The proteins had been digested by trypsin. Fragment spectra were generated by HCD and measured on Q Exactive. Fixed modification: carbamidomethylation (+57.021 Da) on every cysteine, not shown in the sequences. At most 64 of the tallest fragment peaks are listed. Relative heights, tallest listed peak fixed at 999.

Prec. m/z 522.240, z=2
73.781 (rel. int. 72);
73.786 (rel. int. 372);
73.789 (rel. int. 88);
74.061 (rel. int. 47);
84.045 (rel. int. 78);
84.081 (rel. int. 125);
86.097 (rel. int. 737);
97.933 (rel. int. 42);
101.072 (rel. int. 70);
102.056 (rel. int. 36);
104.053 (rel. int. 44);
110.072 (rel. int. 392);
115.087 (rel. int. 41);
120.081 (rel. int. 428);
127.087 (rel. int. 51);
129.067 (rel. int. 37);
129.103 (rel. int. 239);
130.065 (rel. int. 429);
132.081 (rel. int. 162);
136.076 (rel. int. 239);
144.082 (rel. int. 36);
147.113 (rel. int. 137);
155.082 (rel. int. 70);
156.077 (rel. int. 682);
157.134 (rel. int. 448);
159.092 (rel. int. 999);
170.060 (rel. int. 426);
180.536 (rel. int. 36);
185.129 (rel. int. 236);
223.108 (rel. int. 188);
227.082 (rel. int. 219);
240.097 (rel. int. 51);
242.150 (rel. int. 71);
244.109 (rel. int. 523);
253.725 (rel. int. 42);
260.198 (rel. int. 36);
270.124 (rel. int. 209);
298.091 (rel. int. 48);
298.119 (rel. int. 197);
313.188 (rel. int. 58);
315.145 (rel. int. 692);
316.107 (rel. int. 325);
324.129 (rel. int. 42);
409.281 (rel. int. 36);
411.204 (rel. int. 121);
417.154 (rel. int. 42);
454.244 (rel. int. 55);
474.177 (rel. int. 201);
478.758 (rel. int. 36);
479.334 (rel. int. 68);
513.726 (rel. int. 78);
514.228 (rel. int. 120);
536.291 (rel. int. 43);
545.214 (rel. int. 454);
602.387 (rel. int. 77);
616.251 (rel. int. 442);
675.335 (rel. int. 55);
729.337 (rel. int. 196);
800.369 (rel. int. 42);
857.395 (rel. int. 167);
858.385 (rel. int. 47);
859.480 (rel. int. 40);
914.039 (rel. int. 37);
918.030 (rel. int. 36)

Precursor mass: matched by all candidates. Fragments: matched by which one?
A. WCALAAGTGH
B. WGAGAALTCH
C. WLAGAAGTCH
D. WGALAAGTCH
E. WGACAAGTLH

Candidate D. Matched b and y ions per candidate: 2 for A, 8 for B, 7 for C, 11 for D and 6 for E.

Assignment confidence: 99%
What each peak is:
m/z 156.077: y1
m/z 316.107: y2
m/z 417.154: y3
m/z 474.177: y4
m/z 545.214: y5
m/z 616.251: y6
m/z 729.337: y7
m/z 800.369: y8
m/z 857.395: y9
m/z 244.109: b2
m/z 315.145: b3
m/z 513.726: prec-17^2
m/z 101.072: internal GA-28
m/z 129.067: internal GA
m/z 157.134: internal AL-28
m/z 185.129: internal AL
m/z 242.150: internal GAL
m/z 313.188: internal GALA
m/z 74.061: Imm-T
m/z 86.097: Imm-L/I
m/z 110.072: Imm-H
m/z 159.092: Imm-W